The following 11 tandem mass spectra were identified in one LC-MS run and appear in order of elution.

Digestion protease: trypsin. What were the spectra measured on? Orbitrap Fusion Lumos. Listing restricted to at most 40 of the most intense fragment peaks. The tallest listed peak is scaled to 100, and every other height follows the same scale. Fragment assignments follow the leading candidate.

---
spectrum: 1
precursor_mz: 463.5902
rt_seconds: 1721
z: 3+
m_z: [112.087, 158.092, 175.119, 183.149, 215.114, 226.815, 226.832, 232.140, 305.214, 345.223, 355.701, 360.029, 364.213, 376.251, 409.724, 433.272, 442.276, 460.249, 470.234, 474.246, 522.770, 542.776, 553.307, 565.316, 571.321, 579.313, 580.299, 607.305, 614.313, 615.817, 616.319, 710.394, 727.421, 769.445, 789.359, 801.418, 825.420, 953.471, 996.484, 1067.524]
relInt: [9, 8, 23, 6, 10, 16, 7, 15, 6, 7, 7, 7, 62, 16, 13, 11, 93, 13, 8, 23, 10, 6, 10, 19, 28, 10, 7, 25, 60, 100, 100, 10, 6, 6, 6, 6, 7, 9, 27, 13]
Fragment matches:
| m/z | ion |
|---|---|
| 175.119 | y(1)+ +R |
| 232.140 | y(2)+ +G |
| 345.223 | y(3)+ +I |
| 442.276 | y(4)+ +P |
| 571.321 | y(5)+ +E |
| 727.421 | y(6)+ +R |
| 364.213 | y(6)++ |
| 376.251 | b(1)+ +[+304.2071]-A |
| 433.272 | b(2)+ +G |
| 409.724 | b(5)++ +NDR |
| 474.246 | b(6)++ +E |
| 522.770 | b(7)++ +P |
| 579.313 | b(8)++ +I |
| 158.092 | y(1)-NH3+ |
| 215.114 | y(2)-NH3+ |
| 553.307 | y(5)-H2O+ |
| 710.394 | y(6)-NH3+ |
| 355.701 | y(6)-NH3++ |
| 825.420 | y(7)-NH3+ |
| 470.234 | y(8)-NH3++ |
| 996.484 | y(9)-NH3+ |
| 801.418 | b(5)-NH3+ |
| 112.087 | immonium R-NH3 |
| 305.214 | tag ion |
Possible sequences:
1. [+304.2071]-AGNDREPIGR, probability 0.99
Neutral mass: 1387.749 Da

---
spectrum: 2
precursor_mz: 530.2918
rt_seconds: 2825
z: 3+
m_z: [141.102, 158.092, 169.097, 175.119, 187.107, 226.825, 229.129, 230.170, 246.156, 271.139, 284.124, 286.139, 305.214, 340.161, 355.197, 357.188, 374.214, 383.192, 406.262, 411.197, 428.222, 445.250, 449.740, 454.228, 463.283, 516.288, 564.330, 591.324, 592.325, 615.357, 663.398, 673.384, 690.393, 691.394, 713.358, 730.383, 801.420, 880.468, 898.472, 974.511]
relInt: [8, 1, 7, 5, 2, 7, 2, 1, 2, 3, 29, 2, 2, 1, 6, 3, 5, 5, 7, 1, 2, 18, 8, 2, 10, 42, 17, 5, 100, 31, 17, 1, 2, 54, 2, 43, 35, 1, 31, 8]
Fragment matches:
| m/z | ion |
|---|---|
| 175.119 | y(1)+ +R |
| 246.156 | y(2)+ +A |
| 374.214 | y(3)+ +Q |
| 445.250 | y(4)+ +A |
| 516.288 | y(5)+ +A |
| 615.357 | y(6)+ +V |
| 730.383 | y(7)+ +D |
| 801.420 | y(8)+ +A |
| 898.472 | y(9)+ +P |
| 449.740 | y(9)++ |
| 406.262 | b(1)+ +[+304.2071]-T |
| 463.283 | b(2)+ +G |
| 592.325 | b(3)+ +E |
| 691.394 | b(4)+ +V |
| 974.511 | b(7)+ +PAD |
| 158.092 | y(1)-NH3+ |
| 229.129 | y(2)-NH3+ |
| 357.188 | y(3)-NH3+ |
| 428.222 | y(4)-NH3+ |
| 713.358 | y(7)-NH3+ |
| 880.468 | y(9)-H2O+ |
| 673.384 | b(4)-H2O+ |
| 564.330 | a(3)+ |
| 663.398 | a(4)+ |
| 141.102 | internal-PA-CO |
| 169.097 | internal-PA |
| 271.139 | internal-AAQ |
| 284.124 | internal-PAD |
| 286.139 | internal-GEV |
| 383.192 | internal-GEVP |
| 454.228 | internal-PADVA |
| 305.214 | tag ion |
Possible sequences:
1. [+304.2071]-TGEVPADVAAQAR, probability 0.99
Neutral mass: 1587.854 Da

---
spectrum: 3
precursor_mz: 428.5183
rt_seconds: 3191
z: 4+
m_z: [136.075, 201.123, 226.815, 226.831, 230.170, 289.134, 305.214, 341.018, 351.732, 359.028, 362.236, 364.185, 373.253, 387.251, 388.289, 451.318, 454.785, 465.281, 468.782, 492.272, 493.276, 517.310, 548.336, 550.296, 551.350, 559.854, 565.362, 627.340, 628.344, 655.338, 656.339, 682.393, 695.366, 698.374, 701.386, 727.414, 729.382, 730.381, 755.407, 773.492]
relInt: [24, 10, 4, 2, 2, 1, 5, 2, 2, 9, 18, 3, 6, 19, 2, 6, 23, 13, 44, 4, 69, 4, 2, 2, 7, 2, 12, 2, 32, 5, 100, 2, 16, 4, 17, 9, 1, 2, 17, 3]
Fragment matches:
| m/z | ion |
|---|---|
| 451.318 | y(1)+ +K[+304.2071] |
| 565.362 | y(2)+ +N |
| 351.732 | b(3)++ +[+304.2071]-RQL |
| 773.492 | b(4)+ +A |
| 387.251 | b(4)++ |
| 468.782 | b(5)++ +Y |
| 517.310 | b(6)++ +P |
| 548.336 | y(2)-NH3+ |
| 136.075 | immonium Y |
| 305.214 | tag ion |
Possible sequences:
1. [+304.2071]-RQLAYPINK[+304.2071], probability 0.99
Neutral mass: 1710.044 Da

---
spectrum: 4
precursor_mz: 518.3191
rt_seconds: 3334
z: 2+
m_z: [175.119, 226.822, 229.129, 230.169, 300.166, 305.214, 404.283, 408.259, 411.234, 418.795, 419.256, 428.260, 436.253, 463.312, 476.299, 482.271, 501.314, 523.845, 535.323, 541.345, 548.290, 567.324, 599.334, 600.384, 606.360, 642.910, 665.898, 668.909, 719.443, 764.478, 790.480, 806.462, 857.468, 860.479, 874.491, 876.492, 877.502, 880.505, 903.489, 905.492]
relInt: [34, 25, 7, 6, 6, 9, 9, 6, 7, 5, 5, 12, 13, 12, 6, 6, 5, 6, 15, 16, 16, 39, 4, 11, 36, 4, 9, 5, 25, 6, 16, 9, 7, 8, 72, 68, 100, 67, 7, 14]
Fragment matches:
| m/z | ion |
|---|---|
| 175.119 | y(1)+ +R |
| 501.314 | y(5)+ |
| 600.384 | y(6)+ +V |
| 436.253 | b(1)+ +[+304.2071]-M |
| 535.323 | b(2)+ +V |
| 606.360 | b(3)+ +A |
| 719.443 | b(4)+ +L |
| 790.480 | b(5)+ +A |
| 229.129 | y(2)-NH3+ |
| 300.166 | y(3)-NH3+ |
| 408.259 | a(1)+ |
| 305.214 | tag ion |
Possible sequences:
1. [+304.2071]-MVALAAR, probability 0.99
Neutral mass: 1034.624 Da

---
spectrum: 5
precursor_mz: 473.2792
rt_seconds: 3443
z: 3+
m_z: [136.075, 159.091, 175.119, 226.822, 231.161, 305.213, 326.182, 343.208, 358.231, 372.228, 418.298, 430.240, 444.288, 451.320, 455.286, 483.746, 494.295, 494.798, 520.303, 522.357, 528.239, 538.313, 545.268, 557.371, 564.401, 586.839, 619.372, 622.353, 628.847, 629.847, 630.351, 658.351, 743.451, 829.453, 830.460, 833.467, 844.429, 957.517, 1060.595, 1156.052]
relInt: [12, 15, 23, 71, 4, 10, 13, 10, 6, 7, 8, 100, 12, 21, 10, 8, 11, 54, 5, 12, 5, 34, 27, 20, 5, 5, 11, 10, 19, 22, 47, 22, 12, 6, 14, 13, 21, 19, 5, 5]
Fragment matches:
| m/z | ion |
|---|---|
| 175.119 | y(1)+ +R |
| 343.208 | y(3)+ +PA |
| 430.240 | y(4)+ +S |
| 545.268 | y(5)+ +D |
| 658.351 | y(6)+ +I |
| 844.429 | y(7)+ +W |
| 957.517 | y(8)+ +L |
| 231.161 | b(1)++ +[+304.2071]-R |
| 494.798 | b(5)++ |
| 538.313 | b(6)++ +S |
| 586.839 | b(7)++ +P |
| 622.353 | b(8)++ +A |
| 326.182 | y(3)-NH3+ |
| 528.239 | y(5)-NH3+ |
| 557.371 | b(2)-NH3+ |
| 743.451 | b(3)-NH3+ |
| 372.228 | b(3)-NH3++ |
| 159.091 | immonium W |
| 305.213 | tag ion |
Possible sequences:
1. [+304.2071]-RLWIDSPAR, probability 0.99
Neutral mass: 1416.816 Da

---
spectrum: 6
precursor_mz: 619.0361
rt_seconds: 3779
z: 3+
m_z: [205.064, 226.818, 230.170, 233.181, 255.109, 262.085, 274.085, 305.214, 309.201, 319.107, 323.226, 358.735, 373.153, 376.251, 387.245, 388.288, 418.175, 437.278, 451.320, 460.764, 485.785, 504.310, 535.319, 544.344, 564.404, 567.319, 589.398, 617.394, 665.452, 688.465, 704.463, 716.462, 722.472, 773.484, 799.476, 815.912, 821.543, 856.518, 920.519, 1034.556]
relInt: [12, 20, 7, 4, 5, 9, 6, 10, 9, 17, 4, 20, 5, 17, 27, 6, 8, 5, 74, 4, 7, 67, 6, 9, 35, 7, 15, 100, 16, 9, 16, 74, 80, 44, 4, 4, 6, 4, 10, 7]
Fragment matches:
| m/z | ion |
|---|---|
| 451.320 | y(1)+ +K[+304.2071] |
| 564.404 | y(2)+ +L |
| 665.452 | y(3)+ +T |
| 722.472 | y(4)+ +G |
| 821.543 | y(5)+ +V |
| 376.251 | b(1)+ +[+304.2071]-A |
| 504.310 | b(2)+ +Q |
| 617.394 | b(3)+ +I |
| 716.462 | b(4)+ +V |
| 773.484 | b(5)+ +G |
| 920.519 | b(6)+ +M[+15.9949] |
| 1034.556 | b(7)+ +N |
| 704.463 | y(4)-H2O+ |
| 856.518 | b(6)-CH4SO+ |
| 589.398 | a(3)+ |
| 688.465 | a(4)+ |
| 205.064 | internal-GM[+15.9949] |
| 262.085 | internal-M[+15.9949]N |
| 319.107 | internal-GM[+15.9949]N |
| 418.175 | internal-VGM[+15.9949]N |
| 305.214 | tag ion |
Possible sequences:
1. [+304.2071]-AQIVGM[+15.9949]NVGTLK[+304.2071], probability 0.99
Neutral mass: 1854.086 Da

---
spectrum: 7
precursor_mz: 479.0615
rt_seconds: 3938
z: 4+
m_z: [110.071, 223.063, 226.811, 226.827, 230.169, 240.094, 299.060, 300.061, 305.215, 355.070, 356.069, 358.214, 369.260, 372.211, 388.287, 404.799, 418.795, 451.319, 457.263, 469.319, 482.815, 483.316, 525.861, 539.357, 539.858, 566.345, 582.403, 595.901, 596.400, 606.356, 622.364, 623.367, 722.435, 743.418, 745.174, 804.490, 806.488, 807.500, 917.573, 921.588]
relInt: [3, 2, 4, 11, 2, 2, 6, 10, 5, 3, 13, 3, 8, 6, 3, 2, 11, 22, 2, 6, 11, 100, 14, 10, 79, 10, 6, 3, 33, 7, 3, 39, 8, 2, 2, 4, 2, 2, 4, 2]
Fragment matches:
| m/z | ion |
|---|---|
| 451.319 | y(1)+ +K[+304.2071] |
| 566.345 | y(2)+ +D |
| 623.367 | y(3)+ +G |
| 722.435 | y(4)+ +V |
| 369.260 | b(1)++ +[+304.2071]-K[+304.2071] |
| 418.795 | b(2)++ +V |
| 483.316 | b(3)++ +E |
| 539.858 | b(4)++ +I |
| 596.400 | b(5)++ +I |
| 305.215 | tag ion |
Possible sequences:
1. [+304.2071]-K[+304.2071]VEIIVGDK[+304.2071], probability 0.99
Neutral mass: 1912.217 Da

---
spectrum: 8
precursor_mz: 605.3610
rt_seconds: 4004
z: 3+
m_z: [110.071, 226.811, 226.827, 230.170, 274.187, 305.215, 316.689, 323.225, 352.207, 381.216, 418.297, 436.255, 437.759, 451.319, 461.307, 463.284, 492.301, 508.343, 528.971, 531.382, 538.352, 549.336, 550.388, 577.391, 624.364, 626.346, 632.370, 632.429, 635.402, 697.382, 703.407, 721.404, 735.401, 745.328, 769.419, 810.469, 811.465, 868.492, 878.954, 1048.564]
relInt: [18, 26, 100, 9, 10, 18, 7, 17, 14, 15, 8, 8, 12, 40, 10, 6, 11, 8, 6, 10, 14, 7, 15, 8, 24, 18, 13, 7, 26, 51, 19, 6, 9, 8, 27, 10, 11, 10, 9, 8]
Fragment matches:
| m/z | ion |
|---|---|
| 451.319 | y(1)+ +K[+304.2071] |
| 538.352 | y(2)+ +S |
| 635.402 | y(3)+ +P |
| 632.370 | b(3)+ +[+304.2071]-VNN |
| 703.407 | b(4)+ +A |
| 697.382 | y(10)-NH3++ |
| 1048.564 | b(7)-H2O+ |
| 305.215 | tag ion |
Possible sequences:
1. [+304.2071]-VNNAIYSIPSK[+304.2071], probability 0.99
Neutral mass: 1813.061 Da

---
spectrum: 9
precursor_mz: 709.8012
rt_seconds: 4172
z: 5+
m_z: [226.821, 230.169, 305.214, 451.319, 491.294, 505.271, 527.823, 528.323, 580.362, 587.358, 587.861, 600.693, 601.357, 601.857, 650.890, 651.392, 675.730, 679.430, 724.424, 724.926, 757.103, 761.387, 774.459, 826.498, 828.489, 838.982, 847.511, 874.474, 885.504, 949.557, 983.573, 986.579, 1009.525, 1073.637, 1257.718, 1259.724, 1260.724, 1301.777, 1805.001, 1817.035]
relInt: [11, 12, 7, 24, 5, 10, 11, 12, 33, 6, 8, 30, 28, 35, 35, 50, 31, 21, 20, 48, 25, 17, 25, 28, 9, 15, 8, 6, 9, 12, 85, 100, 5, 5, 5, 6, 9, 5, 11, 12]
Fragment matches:
| m/z | ion |
|---|---|
| 505.271 | y(5)+ |
| 761.387 | y(7)+ +QQ |
| 874.474 | y(8)+ +L |
| 491.294 | b(3)++ +[+304.2071]-EDK[+304.2071] |
| 600.693 | b(8)+++ |
| 675.730 | b(11)+++ +PGA |
| 757.103 | b(13)+++ +PF |
| 828.489 | b(15)+++ +IT |
| 305.214 | tag ion |
Possible sequences:
1. [+304.2071]-EDK[+304.2071]PTTSK[+304.2071]PGAPFITSTLQQAASTR, probability 0.90
Neutral mass: 3543.970 Da

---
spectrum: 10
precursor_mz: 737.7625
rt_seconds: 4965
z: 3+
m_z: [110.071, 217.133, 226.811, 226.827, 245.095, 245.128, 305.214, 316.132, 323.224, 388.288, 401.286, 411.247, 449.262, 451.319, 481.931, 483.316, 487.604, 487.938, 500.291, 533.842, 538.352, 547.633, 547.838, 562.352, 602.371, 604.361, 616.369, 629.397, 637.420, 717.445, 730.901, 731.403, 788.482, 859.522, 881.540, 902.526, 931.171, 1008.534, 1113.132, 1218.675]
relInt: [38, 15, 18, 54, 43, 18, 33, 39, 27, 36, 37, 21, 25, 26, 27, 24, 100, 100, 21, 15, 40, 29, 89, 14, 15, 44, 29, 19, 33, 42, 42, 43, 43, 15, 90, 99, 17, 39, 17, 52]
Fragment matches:
| m/z | ion |
|---|---|
| 451.319 | y(1)+ +K[+304.2071] |
| 538.352 | y(2)+ +S |
| 637.420 | y(3)+ +V |
| 881.540 | y(5)+ +PF |
| 604.361 | b(3)+ +[+304.2071]-EVA |
| 717.445 | b(4)+ +I |
| 788.482 | b(5)+ +A |
| 902.526 | b(6)+ +N |
| 316.132 | internal-PM[+15.9949]A |
| 305.214 | tag ion |
Possible sequences:
1. [+304.2071]-EVAIANPM[+15.9949]ALPFVSK[+304.2071], probability 0.99
Neutral mass: 2210.266 Da

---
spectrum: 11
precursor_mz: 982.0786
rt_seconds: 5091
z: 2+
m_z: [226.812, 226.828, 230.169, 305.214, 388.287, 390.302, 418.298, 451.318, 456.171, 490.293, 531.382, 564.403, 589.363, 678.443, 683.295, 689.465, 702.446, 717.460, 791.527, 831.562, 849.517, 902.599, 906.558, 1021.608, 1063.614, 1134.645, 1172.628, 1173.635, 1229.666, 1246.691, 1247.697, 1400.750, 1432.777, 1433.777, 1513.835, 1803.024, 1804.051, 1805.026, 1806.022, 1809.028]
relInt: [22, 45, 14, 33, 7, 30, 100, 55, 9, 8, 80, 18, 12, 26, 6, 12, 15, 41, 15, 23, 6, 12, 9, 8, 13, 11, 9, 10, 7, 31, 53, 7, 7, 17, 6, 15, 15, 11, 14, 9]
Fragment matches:
| m/z | ion |
|---|---|
| 451.318 | y(1)+ +K[+304.2071] |
| 564.403 | y(2)+ +L |
| 678.443 | y(3)+ +N |
| 791.527 | y(4)+ +I |
| 906.558 | y(5)+ +D |
| 1246.691 | y(8)+ +PEN |
| 1432.777 | y(9)+ +W |
| 418.298 | b(1)+ +[+304.2071]-I |
| 531.382 | b(2)+ +I |
| 717.460 | b(3)+ +W |
| 1172.628 | b(7)+ |
| 1229.666 | y(8)-NH3+ |
| 390.302 | a(1)+ |
| 689.465 | a(3)+ |
| 456.171 | internal-PEND |
| 683.295 | internal-PENDIN |
| 305.214 | tag ion |
| 1173.635 | b(7)+ isotope |
Possible sequences:
1. [+304.2071]-IIWPENDINLK[+304.2071], probability 0.99
Neutral mass: 1962.143 Da